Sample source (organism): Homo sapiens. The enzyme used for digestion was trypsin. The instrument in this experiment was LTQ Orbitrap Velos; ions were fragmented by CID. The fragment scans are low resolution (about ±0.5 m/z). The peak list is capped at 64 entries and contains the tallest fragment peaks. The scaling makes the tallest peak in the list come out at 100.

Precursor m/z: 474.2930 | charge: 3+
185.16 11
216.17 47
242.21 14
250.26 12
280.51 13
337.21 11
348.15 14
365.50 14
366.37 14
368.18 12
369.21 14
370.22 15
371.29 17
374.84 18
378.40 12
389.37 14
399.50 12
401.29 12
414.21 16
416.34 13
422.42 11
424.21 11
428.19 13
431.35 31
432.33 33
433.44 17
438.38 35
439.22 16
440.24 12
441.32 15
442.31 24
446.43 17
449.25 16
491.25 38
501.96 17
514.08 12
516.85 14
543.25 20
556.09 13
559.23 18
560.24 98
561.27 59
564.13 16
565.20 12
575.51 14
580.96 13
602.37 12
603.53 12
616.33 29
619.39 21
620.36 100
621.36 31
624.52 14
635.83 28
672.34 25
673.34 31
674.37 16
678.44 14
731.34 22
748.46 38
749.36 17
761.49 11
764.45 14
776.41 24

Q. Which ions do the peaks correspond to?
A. 250.26 y2 +VK[Label:2H(4)]; 378.40 y3 +Q; 491.25 y4 +L; 620.36 y5 +E; 748.46 y6 +Q; 374.84 y6++; 431.35 y7++ +L; 432.33 b4; 560.24 b5 +Q; 673.34 b6 +L; 337.21 b6++; 401.29 b7++ +Q; 414.21 b4-H2O; 635.83 b11++ or y11-H2O++; 621.36 y5 13C; 674.37 b6 13C; 749.36 y6 13C

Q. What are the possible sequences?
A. K[Label:2H(4)]VEAQLQELQVK[Label:2H(4)], high

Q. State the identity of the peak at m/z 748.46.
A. m/z 748.46 is y6: the last 6 residues (QELQVK), charge 1+.

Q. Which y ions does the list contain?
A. y2, y3, y4, y5, y6 and y7.

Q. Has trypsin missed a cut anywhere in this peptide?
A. Missed sites: 0.